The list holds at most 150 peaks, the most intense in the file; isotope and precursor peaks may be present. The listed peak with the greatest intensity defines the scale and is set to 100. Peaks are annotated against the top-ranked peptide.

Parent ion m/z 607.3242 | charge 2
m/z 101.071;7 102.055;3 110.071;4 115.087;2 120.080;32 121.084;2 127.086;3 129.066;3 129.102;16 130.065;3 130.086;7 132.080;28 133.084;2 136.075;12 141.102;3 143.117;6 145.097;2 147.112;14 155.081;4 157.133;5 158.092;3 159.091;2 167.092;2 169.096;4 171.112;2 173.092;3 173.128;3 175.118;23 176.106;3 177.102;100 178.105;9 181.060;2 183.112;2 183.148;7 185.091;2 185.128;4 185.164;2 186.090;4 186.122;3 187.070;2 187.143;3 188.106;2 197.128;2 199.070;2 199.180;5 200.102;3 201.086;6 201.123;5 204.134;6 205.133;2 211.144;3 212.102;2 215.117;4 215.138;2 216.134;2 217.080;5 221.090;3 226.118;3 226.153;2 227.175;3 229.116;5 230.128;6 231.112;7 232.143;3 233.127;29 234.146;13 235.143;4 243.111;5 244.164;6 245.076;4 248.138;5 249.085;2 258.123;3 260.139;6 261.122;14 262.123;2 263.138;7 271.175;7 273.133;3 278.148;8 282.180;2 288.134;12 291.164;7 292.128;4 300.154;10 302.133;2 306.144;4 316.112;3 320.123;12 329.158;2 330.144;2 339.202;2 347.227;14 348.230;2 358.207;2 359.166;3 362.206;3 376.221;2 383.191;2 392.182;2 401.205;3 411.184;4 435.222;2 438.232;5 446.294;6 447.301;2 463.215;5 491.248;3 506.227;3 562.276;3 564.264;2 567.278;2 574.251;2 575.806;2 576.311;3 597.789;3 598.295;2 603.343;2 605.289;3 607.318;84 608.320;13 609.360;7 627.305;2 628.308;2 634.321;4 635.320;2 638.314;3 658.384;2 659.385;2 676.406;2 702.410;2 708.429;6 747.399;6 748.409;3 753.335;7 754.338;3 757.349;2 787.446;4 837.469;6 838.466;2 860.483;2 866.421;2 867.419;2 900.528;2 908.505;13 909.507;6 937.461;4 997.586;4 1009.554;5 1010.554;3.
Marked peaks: y1 +K at 147.112, y2 +S at 234.146, y3 +L at 347.227, y4 +V at 446.294, y5 +Y at 609.360, y6 +V at 708.429, y7 +E at 837.469, y8 +A at 908.505, y9 +T at 1009.554, b2 +(+57.02)-FT at 306.144, b4 +AE at 506.227, b5 +V at 605.289, y1-18 at 129.102, y1-17 at 130.086, y2-18 at 216.134, b2-18 at 288.134, b3-18 at 359.166, a1 at 177.102, a2 at 278.148, internal AEV at 300.154, internal TAE at 302.133, internal VYV at 362.206, internal YVL at 376.221, internal EVY at 392.182, internal TAEV at 401.205, internal AEVY at 463.215, internal EVYV at 491.248, imm. E at 102.055, imm. F at 120.080, imm. Y at 136.075, imm. F+i at 121.084, a1+i at 178.105, y3+i at 348.230, y4+i at 447.301, y7+i at 838.466, y8+i at 909.507, y9+i at 1010.554
Leading candidate: (+57.02)-FTAEVYVLSK
Conf.: fairly high, 85%
Chemical formula: C57H88N12O17; Calculated mass: 1212.6390 Da; Mass error: -4.3 ppm; Share of listed intensity explained: 38%; Backbone bonds with an ion: 9 of 9; Measured neutral mass: 1212.634 Da; Stretches of unproven order: none

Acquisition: Proteolysis was carried out with trypsin. Acquisition: HCD on Q Exactive HF.